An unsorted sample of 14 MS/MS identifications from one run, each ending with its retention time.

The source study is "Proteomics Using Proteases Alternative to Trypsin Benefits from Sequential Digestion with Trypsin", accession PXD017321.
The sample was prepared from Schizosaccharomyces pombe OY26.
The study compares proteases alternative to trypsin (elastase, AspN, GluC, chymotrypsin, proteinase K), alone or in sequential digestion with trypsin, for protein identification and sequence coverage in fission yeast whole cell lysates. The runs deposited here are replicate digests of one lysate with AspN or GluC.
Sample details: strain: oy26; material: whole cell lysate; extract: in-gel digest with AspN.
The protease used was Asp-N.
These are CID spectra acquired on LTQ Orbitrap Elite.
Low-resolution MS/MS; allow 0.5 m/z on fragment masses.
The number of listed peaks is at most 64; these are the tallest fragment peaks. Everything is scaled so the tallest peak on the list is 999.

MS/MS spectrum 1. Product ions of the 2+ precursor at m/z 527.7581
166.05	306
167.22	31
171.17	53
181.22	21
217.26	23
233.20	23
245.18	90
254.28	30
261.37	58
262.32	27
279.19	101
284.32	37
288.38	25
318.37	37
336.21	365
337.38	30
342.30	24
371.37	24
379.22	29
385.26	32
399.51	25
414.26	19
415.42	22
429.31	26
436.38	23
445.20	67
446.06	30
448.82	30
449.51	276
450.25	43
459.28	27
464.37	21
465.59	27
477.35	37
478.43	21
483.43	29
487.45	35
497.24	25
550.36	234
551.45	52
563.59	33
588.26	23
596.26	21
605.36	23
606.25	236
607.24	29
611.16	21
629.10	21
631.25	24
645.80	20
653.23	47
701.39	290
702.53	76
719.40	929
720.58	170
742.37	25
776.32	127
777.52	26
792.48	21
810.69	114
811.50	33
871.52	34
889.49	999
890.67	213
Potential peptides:
#1 DEPYTLGLF (0.99)
Fragment ions: 166.05 (y1), 245.18 (b2), 279.19 (y2), 336.21 (y3), 342.30 (b3), 550.36 (y5), 551.45 (y5 iso1), 588.26 (b5-H2O), 606.25 (b5), 607.24 (b5 iso1), 701.39 (b6-H2O), 702.53 (b6-H2O iso1), 719.40 (b6), 720.58 (b6 iso1), 776.32 (b7), 777.52 (b7 iso1), 792.48 (y7-H2O), 871.52 (b8-H2O), 889.49 (b8), 890.67 (b8 iso1)
tR = 133.0 min

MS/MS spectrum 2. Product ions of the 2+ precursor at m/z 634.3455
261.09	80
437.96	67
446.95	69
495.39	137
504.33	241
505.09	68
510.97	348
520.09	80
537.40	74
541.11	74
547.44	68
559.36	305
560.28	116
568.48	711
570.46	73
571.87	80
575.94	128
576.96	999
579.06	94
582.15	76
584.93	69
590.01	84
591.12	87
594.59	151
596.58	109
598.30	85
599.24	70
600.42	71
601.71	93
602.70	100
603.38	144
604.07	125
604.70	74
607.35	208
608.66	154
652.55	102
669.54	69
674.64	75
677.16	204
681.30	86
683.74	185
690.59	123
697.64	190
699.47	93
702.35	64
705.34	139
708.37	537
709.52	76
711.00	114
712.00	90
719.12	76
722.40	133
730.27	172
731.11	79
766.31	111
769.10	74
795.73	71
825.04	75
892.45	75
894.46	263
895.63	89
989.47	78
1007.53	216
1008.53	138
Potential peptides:
#1 DVRMTYKIKN (0.98)
Fragment ions: 261.09 (y2), 568.48 (b9^2), 576.96 (y9^2), 603.38 (b5), 766.31 (b6 or y6), 894.46 (b7), 895.63 (b7 iso1), 989.47 (b8-H2O), 1007.53 (b8), 1008.53 (b8 iso1)
tR = 44.7 min

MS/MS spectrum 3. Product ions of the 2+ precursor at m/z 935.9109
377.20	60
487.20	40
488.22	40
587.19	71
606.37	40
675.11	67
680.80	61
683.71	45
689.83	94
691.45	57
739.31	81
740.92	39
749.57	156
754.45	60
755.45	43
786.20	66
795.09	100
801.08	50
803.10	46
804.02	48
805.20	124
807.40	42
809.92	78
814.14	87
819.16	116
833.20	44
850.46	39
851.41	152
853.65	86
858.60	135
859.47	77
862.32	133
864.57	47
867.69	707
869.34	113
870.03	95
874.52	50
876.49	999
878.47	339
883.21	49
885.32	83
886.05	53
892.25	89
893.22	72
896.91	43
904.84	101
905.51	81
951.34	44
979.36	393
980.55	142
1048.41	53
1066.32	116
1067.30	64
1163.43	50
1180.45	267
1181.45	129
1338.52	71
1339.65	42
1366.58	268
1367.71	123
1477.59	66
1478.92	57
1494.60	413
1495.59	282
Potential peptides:
#1 DEEGRTYQSNWQKET (0.99)
Fragment ions: 377.20 (y3), 487.20 (y4-H2O), 587.19 (b5), 691.45 (y5), 749.57 (y12^2), 805.20 (y6), 814.14 (y13^2), 833.20 (b7-H2O), 851.41 (b7), 869.34 (y14-H2O^2), 876.49 (b14^2), 878.47 (y14^2), 892.25 (y7), 951.34 (a8), 979.36 (b8), 980.55 (b8 iso1), 1048.41 (b9-H2O), 1066.32 (b9), 1067.30 (b9 iso1), 1163.43 (b10-NH3), 1180.45 (b10), 1181.45 (b10 iso1), 1338.52 (a11), 1366.58 (b11), 1367.71 (b11 iso1), 1477.59 (b12-NH3), 1494.60 (b12), 1495.59 (b12 iso1)
tR = 52.1 min

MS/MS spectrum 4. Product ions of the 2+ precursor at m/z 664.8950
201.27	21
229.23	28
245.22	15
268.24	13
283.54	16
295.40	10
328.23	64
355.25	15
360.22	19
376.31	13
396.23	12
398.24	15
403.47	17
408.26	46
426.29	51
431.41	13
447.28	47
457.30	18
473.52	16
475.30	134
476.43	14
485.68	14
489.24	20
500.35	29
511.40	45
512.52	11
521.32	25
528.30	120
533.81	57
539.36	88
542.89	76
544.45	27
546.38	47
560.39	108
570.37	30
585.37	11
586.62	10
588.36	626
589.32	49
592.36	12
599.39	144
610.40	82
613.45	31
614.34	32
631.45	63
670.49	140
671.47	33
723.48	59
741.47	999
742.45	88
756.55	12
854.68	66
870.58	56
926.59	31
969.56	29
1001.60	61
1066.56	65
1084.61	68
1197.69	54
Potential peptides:
#1 DIVFLAPGLSAII (0.99)
Fragment ions: 201.27 (a2), 229.23 (b2), 245.22 (y2), 328.23 (b3), 447.28 (a4), 457.30 (b4-H2O), 475.30 (b4), 476.43 (b4 iso1), 560.39 (a5), 570.37 (b5-H2O), 588.36 (b5), 589.32 (b5 iso1), 631.45 (a6), 670.49 (y7), 671.47 (y7 iso1), 723.48 (y8-H2O), 741.47 (y8), 742.45 (y8 iso1), 854.68 (y9), 926.59 (b9), 1001.60 (y10), 1066.56 (b11-H2O), 1084.61 (b11), 1197.69 (b12)
tR = 134.8 min

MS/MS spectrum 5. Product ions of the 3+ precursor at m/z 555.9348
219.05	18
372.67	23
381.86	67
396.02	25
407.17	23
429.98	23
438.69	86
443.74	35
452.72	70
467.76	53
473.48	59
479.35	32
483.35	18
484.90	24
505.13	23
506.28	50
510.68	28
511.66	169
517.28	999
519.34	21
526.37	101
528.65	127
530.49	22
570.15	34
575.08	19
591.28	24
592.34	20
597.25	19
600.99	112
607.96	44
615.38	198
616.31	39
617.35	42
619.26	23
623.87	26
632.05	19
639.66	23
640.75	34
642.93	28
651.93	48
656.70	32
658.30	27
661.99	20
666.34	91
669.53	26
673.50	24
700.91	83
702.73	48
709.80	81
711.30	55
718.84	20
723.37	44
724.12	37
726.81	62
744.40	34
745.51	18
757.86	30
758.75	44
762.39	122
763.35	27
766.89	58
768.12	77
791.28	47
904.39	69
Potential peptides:
#1 DEERTC[Carbamidomethyl]IFSGKPNI (0.99)
Fragment ions: 381.86 (y7^2), 438.69 (y8^2), 452.72 (b7^2), 517.28 (b8-H2O^2), 526.37 (b8^2), 615.38 (y6), 616.31 (y6 iso1), 762.39 (y7), 791.28 (b6), 904.39 (b7)
tR = 71.4 min

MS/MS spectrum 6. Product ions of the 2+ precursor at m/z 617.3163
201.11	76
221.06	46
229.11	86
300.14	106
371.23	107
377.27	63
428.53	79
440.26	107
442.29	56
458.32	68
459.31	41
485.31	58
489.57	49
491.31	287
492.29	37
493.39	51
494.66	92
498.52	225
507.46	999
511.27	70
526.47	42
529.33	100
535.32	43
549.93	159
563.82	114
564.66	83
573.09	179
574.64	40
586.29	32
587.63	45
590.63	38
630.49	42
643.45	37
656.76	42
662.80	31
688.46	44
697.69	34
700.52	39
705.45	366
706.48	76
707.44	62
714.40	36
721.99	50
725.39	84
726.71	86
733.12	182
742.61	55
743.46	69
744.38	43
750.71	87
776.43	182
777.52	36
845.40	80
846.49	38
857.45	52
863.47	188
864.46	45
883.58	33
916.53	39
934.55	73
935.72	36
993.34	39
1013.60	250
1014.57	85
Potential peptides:
#1 DLAASATLNRMA (0.99)
Fragment ions: 201.11 (a2), 221.06 (y2), 229.11 (b2), 300.14 (b3), 371.23 (b4), 377.27 (y3), 440.26 (b5-H2O), 458.32 (b5), 491.31 (y4), 492.29 (y4 iso1), 507.46 (b10^2), 511.27 (b6-H2O), 529.33 (b6), 573.09 (b11^2), 586.29 (y5-H2O), 630.49 (b7), 688.46 (y6-NH3), 705.45 (y6), 706.48 (y6 iso1), 725.39 (b8-H2O), 743.46 (b8), 744.38 (b8 iso1), 776.43 (y7), 777.52 (y7 iso1), 845.40 (y8-H2O), 857.45 (b9), 863.47 (y8), 864.46 (y8 iso1), 916.53 (y9-H2O), 934.55 (y9), 935.72 (y9 iso1), 1013.60 (b10), 1014.57 (b10 iso1)
tR = 76.8 min

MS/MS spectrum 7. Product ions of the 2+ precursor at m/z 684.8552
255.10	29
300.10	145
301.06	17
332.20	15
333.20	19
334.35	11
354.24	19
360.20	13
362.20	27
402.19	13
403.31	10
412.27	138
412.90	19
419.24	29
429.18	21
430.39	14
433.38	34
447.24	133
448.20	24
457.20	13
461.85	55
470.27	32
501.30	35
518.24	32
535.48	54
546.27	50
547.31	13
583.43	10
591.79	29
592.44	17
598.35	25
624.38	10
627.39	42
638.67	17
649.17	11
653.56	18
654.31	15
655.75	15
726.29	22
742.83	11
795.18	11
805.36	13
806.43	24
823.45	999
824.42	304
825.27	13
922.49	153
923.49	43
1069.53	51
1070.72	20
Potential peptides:
#1 DALFVPQQHSAR (0.99)
Fragment ions: 300.10 (b3), 333.20 (y3), 412.27 (y7^2), 419.24 (a4), 429.18 (b4-H2O), 447.24 (b4), 448.20 (b4 iso1), 461.85 (y8^2), 470.27 (y4), 518.24 (a5), 535.48 (y9^2), 546.27 (b5), 547.31 (b5 iso1), 591.79 (y10^2), 598.35 (y5), 627.39 (y11^2), 726.29 (y6), 806.43 (y7-NH3), 823.45 (y7), 824.42 (y7 iso1), 922.49 (y8), 923.49 (y8 iso1), 1069.53 (y9), 1070.72 (y9 iso1)
tR = 56.5 min

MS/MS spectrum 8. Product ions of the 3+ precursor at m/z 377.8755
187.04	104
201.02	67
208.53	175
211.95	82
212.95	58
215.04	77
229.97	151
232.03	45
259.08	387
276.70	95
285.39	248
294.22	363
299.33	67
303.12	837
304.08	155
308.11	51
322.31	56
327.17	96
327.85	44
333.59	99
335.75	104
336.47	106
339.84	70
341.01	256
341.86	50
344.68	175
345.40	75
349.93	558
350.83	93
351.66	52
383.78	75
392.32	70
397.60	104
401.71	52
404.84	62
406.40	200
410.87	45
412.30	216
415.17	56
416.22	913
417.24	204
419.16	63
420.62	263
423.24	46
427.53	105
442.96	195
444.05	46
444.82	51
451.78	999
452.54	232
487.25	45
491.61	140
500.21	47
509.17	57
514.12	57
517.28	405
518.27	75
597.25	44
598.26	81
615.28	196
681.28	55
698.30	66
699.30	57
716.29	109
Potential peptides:
#1 DNGKSITLARG (0.99)
Fragment ions: 208.53 (b4^2 or y4^2), 211.95 (b2-H2O), 215.04 (y2-NH3), 229.97 (b2), 232.03 (y2), 259.08 (a3 or y5^2), 303.12 (y3), 308.11 (b6^2), 406.40 (b8-H2O^2), 416.22 (y4), 417.24 (y4 iso1), 423.24 (y8^2), 451.78 (y9^2), 517.28 (y5), 518.27 (y5 iso1), 597.25 (b6-H2O), 615.28 (b6), 698.30 (b7-H2O), 716.29 (b7)
tR = 41.4 min

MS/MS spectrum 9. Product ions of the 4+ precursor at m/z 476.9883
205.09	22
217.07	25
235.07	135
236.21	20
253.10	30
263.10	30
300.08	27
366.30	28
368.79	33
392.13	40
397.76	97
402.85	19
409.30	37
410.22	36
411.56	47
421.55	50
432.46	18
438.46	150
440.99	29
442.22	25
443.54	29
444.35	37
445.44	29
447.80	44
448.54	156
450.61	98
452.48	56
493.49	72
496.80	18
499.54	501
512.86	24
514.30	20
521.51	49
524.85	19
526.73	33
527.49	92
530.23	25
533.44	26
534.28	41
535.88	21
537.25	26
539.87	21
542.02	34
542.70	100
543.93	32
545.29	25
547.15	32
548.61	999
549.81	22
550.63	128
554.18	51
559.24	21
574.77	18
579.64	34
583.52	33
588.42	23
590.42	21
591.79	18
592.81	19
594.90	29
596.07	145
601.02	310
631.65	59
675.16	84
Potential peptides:
#1 DFM[Oxidation]FSAPTKEPTKHPR (0.99)
Fragment ions: 235.07 (a2), 263.10 (b2), 397.76 (y10^3), 409.30 (y3), 450.61 (y12^3), 499.54 (y13^3 or b13^3), 537.25 (y4), 548.61 (y14^3), 596.07 (y10^2), 675.16 (y12^2)
tR = 48.4 min

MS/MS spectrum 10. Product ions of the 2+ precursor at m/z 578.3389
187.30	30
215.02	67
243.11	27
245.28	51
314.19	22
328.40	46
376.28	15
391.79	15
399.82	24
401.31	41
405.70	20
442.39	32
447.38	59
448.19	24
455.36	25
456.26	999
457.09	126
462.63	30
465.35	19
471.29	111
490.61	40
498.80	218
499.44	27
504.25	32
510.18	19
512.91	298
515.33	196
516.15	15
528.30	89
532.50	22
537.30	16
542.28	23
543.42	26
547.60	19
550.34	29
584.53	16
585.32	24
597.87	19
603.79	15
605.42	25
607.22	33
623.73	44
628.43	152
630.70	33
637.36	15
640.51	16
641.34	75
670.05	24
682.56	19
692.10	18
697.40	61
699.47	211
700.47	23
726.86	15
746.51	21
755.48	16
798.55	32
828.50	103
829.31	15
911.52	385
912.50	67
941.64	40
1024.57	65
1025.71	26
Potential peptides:
#1 DVLEALNRLL (0.99)
Fragment ions: 215.02 (b2), 245.28 (y2), 401.31 (y3), 456.26 (b8^2), 471.29 (y8^2), 512.91 (b9^2), 515.33 (y4), 516.15 (y4 iso1), 528.30 (b5), 628.43 (y5), 641.34 (b6), 699.47 (y6), 700.47 (y6 iso1), 828.50 (y7), 829.31 (y7 iso1), 911.52 (b8), 912.50 (b8 iso1), 941.64 (y8), 1024.57 (b9), 1025.71 (b9 iso1)
tR = 127.5 min

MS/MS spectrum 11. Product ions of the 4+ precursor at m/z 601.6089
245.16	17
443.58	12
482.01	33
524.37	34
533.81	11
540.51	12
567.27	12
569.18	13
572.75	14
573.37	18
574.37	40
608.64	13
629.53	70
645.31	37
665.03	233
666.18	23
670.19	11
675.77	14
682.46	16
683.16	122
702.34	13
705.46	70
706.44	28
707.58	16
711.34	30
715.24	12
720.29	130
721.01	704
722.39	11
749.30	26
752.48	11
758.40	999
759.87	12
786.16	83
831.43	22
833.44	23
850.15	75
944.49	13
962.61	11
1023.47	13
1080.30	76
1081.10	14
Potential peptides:
#1 DGLKSRVVFAALALEQPHILLL (0.99)
Fragment ions: 482.01 (y8^2), 524.37 (b15^3), 645.31 (b18^3), 665.03 (b13^2), 683.16 (b19^3), 705.46 (y6), 706.44 (y6 iso1), 720.29 (b20^3), 758.40 (b21^3), 786.16 (b15^2), 833.44 (y7), 850.15 (b16^2), 1080.30 (b20^2)
tR = 118.7 min

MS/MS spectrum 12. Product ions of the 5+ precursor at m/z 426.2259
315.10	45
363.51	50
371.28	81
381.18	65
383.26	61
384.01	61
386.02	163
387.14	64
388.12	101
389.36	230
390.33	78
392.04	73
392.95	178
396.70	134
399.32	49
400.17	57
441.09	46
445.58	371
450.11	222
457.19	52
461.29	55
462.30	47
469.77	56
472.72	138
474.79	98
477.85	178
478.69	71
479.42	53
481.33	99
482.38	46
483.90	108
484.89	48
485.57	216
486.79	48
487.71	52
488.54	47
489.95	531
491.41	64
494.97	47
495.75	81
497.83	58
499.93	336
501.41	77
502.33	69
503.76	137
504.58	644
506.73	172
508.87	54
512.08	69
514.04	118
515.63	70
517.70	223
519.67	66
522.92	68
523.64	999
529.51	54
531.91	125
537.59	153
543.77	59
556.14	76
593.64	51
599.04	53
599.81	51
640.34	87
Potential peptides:
#1 DGC[Carbamidomethyl]YAKFLNKRGSLQEKL (0.90)
Fragment ions: 389.36 (y3), 390.33 (y3 iso1), 499.93 (b13^3)
tR = 63.0 min

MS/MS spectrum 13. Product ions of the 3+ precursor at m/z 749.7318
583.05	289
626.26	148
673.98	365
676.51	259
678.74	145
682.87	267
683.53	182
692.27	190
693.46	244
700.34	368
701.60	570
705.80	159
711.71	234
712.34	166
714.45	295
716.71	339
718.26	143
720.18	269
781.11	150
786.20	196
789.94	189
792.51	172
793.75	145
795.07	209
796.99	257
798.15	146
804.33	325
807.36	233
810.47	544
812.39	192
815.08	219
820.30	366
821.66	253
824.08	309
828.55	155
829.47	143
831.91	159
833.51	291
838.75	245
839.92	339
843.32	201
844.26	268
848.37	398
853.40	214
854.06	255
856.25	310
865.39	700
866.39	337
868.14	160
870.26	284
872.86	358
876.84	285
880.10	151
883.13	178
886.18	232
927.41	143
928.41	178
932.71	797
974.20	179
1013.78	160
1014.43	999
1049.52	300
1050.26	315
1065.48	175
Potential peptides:
#1 DLRQSTPIATVSLPERVYAM (0.99)
Fragment ions: 583.05 (y10^2 or b11-H2O^2), 673.98 (y18^3), 700.34 (b19^3), 865.39 (y7), 866.39 (y7 iso1), 868.14 (y16^2), 883.13 (b16^2), 932.71 (b17^2), 1014.43 (b18^2), 1049.52 (b19^2), 1065.48 (y9)
tR = 99.3 min

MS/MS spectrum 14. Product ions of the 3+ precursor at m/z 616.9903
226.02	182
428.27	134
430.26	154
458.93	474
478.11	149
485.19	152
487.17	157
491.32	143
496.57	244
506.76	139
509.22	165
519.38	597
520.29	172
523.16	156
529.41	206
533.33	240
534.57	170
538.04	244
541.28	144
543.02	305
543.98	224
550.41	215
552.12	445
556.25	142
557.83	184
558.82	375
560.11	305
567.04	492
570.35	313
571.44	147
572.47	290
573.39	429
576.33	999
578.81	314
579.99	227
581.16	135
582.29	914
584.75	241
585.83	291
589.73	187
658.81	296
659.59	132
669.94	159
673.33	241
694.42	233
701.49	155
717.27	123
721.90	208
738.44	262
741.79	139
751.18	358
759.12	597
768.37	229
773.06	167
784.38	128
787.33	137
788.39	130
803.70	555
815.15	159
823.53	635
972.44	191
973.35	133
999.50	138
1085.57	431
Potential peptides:
#1 DKAEKTDKTDAIAEKVS (0.99)
Fragment ions: 226.02 (b2-H2O), 458.93 (b8^2), 509.22 (b9^2), 533.33 (y5), 557.83 (b10-H2O^2), 567.04 (b10^2), 572.47 (b5), 578.81 (y16^3), 582.29 (b16^3), 658.81 (b12^2), 673.33 (b6), 694.42 (b13^2 or y13-H2O^2), 717.27 (y7), 759.12 (b14^2), 768.37 (y14^2), 803.70 (y15^2)
tR = 37.8 min